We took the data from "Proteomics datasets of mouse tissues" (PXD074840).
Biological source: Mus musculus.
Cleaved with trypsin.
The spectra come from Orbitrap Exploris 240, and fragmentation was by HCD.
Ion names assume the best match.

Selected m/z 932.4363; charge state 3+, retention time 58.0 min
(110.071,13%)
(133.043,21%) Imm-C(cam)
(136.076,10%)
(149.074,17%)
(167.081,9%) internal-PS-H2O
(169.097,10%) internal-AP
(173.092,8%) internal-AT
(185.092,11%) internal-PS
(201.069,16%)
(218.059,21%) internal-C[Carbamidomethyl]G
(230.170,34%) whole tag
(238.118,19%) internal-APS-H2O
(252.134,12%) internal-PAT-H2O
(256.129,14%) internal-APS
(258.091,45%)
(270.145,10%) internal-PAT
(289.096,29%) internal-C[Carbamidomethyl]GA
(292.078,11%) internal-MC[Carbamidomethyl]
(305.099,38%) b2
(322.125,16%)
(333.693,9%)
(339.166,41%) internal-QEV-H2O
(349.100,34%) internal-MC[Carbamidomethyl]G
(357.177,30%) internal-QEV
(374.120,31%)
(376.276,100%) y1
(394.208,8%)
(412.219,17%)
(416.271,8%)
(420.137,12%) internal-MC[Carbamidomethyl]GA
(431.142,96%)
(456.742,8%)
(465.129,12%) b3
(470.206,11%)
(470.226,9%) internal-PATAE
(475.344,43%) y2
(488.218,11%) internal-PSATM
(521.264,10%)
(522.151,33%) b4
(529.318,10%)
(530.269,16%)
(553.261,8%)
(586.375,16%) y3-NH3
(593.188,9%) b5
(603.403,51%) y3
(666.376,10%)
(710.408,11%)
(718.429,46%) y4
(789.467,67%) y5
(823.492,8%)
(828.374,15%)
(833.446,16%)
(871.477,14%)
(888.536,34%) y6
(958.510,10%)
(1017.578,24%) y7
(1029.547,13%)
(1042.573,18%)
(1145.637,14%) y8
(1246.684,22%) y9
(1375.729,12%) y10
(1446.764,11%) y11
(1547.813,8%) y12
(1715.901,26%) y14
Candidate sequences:
- [Acetyl]-MMC[Carbamidomethyl]GAPSATMPATAETQEVADQVK[TMT6plex] (99%)
Monoisotopic mass: 2794.2849 Da; Mass error: +0.8 ppm; Backbone bonds with an ion: 17 of 23; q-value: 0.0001; Species: Mus musculus